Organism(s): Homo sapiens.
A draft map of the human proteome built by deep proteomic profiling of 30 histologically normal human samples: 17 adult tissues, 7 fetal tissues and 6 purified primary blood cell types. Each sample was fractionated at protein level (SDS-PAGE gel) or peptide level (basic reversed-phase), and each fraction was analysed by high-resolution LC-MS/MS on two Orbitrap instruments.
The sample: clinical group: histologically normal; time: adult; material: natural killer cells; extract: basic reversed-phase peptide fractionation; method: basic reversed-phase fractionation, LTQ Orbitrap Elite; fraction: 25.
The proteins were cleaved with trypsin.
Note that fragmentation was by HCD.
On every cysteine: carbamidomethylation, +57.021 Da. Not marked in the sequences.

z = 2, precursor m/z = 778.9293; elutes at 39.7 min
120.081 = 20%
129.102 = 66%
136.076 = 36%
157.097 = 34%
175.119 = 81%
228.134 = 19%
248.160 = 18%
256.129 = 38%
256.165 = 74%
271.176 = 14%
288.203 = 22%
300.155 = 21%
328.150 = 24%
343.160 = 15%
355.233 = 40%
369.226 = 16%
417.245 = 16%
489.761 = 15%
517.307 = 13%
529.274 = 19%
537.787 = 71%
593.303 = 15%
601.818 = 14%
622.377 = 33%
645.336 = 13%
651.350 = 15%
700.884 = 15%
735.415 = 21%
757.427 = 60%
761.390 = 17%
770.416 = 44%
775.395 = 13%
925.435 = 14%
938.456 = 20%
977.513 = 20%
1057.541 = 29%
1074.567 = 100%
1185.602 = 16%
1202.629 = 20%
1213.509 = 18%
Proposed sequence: [Carbamyl]-IVVQPPEEPRPPR 99%
Precursor error: -1.9 ppm; Share of listed intensity explained: 64%; Organism: Homo sapiens; Order taken from the database: P6-E8, P9-R10
Ion assignments:
129.10 a1
157.10 b1
175.12 y1
228.13 int(VQ)
256.17 b2
355.23 b3
369.23 y3
529.27 y9-NH3^2
537.79 y9^2
593.30 y10-NH3^2
601.82 y10^2
622.38 y5
651.35 y11^2
700.88 y12^2
770.42 parent-NH3^2
977.51 y8
1057.54 y9-NH3
1074.57 y9
1185.60 y10-NH3
1202.63 y10